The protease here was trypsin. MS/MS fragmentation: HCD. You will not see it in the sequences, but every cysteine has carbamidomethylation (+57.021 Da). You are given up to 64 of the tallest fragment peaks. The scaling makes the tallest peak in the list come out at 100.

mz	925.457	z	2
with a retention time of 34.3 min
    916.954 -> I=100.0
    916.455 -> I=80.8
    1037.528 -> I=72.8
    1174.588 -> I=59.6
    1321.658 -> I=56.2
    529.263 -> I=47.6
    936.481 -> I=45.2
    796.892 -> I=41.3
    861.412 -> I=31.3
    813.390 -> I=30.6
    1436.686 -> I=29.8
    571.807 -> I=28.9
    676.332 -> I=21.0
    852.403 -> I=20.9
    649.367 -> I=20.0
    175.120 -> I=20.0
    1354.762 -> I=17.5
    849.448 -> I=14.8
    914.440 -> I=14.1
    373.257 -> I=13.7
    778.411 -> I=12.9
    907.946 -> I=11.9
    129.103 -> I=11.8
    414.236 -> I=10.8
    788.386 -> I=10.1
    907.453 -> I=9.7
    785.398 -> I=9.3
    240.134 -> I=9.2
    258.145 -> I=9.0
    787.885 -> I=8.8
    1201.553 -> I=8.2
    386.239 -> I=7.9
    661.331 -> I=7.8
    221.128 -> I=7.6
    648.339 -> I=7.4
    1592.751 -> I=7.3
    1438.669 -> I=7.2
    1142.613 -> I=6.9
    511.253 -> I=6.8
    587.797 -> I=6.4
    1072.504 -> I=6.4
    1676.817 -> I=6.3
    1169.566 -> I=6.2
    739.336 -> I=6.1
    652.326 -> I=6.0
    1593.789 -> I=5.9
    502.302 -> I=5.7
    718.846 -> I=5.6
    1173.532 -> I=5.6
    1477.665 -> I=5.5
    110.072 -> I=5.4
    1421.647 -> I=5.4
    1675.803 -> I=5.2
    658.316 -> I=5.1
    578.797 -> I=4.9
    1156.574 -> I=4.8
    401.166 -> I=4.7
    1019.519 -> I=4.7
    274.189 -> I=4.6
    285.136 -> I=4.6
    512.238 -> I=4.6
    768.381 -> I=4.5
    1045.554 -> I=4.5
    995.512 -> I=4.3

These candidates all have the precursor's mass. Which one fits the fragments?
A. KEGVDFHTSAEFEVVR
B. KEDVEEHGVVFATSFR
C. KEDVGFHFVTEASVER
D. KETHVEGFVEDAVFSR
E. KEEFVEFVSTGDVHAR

Answer: A, KEGVDFHTSAEFEVVR.

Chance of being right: 0.99
Marked peaks: immonium H 110.072 | y1 175.120 | b2-18 240.134 | b2 258.145 | y2 274.189 | int(FH) 285.136 | y3 373.257 | a4 386.239 | int(EGVD) 401.166 | b4 414.236 | y4 502.302 | b5-18 511.253 | b5-17 512.238 | b5 529.263 | y10-18^2 578.797 | y10^2 587.797 | a6 648.339 | y5 649.367 | y11-18^2 652.326 | b6-18 658.316 | y11^2 661.331 | b6 676.332 | y12^2 718.846 | b13^2 739.336 | y13^2 768.381 | y6 778.411 | a7 785.398 | y14-18^2 787.885 | y14-18^2 M+1 788.386 | y14^2 796.892 | b7 813.390 | y7 849.448 | y15-18^2 852.403 | y15^2 861.412 | b8 914.440 | prec-18^2 916.455 | prec-17^2 916.954 | y8 936.481 | y9-18 1019.519 | y9 1037.528 | b10 1072.504 | y10-18 1156.574 | y10 1174.588 | b11 1201.553 | y11 1321.658 | y12 1436.686 | b13 1477.665 | b15 1675.803 | b15 M+1 1676.817